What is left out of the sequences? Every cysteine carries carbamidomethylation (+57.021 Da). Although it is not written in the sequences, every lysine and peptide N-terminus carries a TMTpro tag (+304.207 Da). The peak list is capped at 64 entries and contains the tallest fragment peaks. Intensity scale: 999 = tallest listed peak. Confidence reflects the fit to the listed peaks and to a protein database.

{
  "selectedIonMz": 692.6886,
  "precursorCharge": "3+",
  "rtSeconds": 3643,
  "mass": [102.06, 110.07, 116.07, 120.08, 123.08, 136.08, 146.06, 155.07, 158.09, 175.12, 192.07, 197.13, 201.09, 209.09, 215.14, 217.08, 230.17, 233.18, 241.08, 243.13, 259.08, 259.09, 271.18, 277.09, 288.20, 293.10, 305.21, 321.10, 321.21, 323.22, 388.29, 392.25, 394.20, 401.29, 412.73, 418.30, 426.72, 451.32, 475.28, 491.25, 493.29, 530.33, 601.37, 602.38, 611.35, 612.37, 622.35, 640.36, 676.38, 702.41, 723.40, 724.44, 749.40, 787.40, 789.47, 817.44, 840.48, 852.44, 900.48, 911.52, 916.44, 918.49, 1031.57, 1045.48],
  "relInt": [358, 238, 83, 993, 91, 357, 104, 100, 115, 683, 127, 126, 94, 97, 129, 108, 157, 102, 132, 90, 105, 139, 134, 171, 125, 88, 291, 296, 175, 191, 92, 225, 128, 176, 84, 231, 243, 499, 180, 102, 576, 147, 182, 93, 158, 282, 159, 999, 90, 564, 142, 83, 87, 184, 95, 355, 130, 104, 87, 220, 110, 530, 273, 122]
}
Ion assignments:
ion	m/z
y1 +R	175.12
y2 +I	288.20
y3 +I	401.29
y4 +E	530.33
y5 +A	601.37
y6 +T	702.41
y7 +D	817.44
y8 +T	918.49
y9 +L	1031.57
b1 +S	392.25
b2 +T	493.29
b3 +F	640.36
b4 +M[+15.9949]	787.40
b5 +E	916.44
b6 +E	1045.48
y1-NH3	158.09
y2-NH3	271.18
y8-H2O	900.48
b2-H2O	475.28
b3-H2O	622.35
b4-CH4SO	723.40
b5-CH4SO	852.44
a3	612.37
internal LT-H2O	197.13
internal AE	201.09
internal LT	215.14
internal TD	217.08
internal EE-H2O	241.08
internal EL	243.13
internal M[+15.9949]E-H2O	259.08
internal EE	259.09
internal M[+15.9949]E	277.09
immonium E	102.06
immonium F	120.08
whole tag	305.21
Potential peptides:
  STFM[+15.9949]EELTDTAEIIR | confident, 99%
Mods: oxidation on M4
Theoretical neutral mass: 2075.0417 Da
Matched intensity: 67%
Protein match: DNA mismatch repair protein Msh3 (MSH3, P20585)
Location: 950-964
Measured neutral mass: 2075.044 Da
Specificity: one end was not made by the enzyme
Stretches of unproven order: none

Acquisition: The biological material was derived from Homo sapiens. Experimental condition: strain: HEK293; material: cells; fraction: 2. The enzyme used for digestion was trypsin. Peptides were fragmented with HCD and the spectra were recorded on Q Exactive.